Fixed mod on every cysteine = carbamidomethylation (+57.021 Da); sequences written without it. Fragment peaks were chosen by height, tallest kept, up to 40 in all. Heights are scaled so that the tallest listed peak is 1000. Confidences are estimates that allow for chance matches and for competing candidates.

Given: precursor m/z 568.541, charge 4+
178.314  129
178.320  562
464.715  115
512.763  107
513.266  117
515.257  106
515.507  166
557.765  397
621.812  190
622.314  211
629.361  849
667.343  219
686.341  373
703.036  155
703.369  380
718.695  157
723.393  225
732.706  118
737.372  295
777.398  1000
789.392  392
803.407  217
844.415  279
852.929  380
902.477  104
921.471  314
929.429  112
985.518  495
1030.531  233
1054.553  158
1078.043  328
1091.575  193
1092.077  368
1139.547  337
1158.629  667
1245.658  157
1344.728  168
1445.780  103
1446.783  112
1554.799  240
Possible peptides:
  TLPATQCLAGKSVTCHVKHY 99%
Mods: only the fixed ones | Chemical formula: C98H159N29O29S2 | Intensity explained: 57% | Bonds covered: 14 of 19 | Source protein: Immunoglobulin heavy constant alpha 1 (IGHA1, P01876) | Location: 71-90 | Protein's organism: Homo sapiens | Observed mass: 2270.135 Da | Residues the ladder does not order: P3-Q6, A9-G10, H16-V17
Labelled peaks:
629.361	c6
1158.629	c11
985.518	c18²⁺
557.765	z9²⁺
789.392	c7
703.369	c19³⁺ isotope
686.341	y18³⁺
921.471	c17²⁺
1030.531	c10
723.393	c14²⁺
667.343	z5
803.407	c15²⁺
622.314	z10²⁺ isotope
621.812	z10²⁺
1344.728	c13
718.695	z19³⁺
1245.658	c12
703.036	c19³⁺
464.715	z7²⁺
929.429	z7+H
1446.783	c14 isotope
902.477	c8
1445.780	c14

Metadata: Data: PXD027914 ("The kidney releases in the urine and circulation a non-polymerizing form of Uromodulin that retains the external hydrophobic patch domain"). Organism of origin: Homo sapiens. Conditions of this sample: method: Orbitrap Fusion Lumos, chymotrypsin digest, EThcD. Proteolysis: chymotrypsin. The technique used to fragment the peptides was EThcD.